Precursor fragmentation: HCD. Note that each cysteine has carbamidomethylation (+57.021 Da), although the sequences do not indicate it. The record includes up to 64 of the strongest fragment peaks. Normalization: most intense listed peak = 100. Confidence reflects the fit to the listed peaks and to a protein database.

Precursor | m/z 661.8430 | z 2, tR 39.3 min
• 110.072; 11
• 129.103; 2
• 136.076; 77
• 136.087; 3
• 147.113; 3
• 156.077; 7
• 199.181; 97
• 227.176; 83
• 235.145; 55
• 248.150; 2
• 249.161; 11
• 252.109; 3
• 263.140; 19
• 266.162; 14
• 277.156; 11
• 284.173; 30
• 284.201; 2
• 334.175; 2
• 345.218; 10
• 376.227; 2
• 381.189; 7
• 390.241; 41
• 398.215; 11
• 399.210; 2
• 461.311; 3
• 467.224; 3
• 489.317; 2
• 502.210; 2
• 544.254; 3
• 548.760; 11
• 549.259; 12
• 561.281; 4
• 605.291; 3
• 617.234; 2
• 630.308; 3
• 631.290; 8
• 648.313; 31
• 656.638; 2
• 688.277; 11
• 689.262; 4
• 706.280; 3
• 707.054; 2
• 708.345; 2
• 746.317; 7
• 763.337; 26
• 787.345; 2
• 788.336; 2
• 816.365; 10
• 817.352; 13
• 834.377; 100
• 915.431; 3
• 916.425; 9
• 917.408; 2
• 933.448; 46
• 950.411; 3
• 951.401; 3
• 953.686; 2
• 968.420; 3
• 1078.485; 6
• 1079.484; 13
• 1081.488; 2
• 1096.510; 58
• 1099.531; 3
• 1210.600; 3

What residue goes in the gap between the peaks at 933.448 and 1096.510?
Gap 163.062: tyrosine (Y), residue mass 163.063.

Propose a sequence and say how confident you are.
1. LLYVADSYNHK: 99%

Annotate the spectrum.
y1 = 147.113; y2 = 284.173; y3 = 398.215; y4 = 561.281; y5 = 648.313; y6 = 763.337; y7 = 834.377; y8 = 933.448; y8^2+ = 467.224; y9 = 1096.510; y9^2+ = 548.760; b2 = 227.176; b3 = 390.241; y1-H2O = 129.103; y2-H2O = 266.162; y3-NH3 = 381.189; y4-NH3 = 544.254; y5-H2O = 630.308; y5-NH3 = 631.290; y6-NH3 = 746.317; y7-H2O = 816.365; y7-NH3 = 817.352; y8-H2O = 915.431; y8-NH3 = 916.425; y9-NH3 = 1079.484; a2 = 199.181; YV-CO internal = 235.145; LY-CO internal = 249.161; NH internal = 252.109; YV internal = 263.140; LY internal = 277.156; YVA internal = 334.175; LYV internal = 376.227; SYNH internal = 502.210; H immonium = 110.072; Y immonium = 136.076; y9^2+ 13C = 549.259

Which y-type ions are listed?
y1, y2, y3, y4, y5, y6, y7, y8 and y9.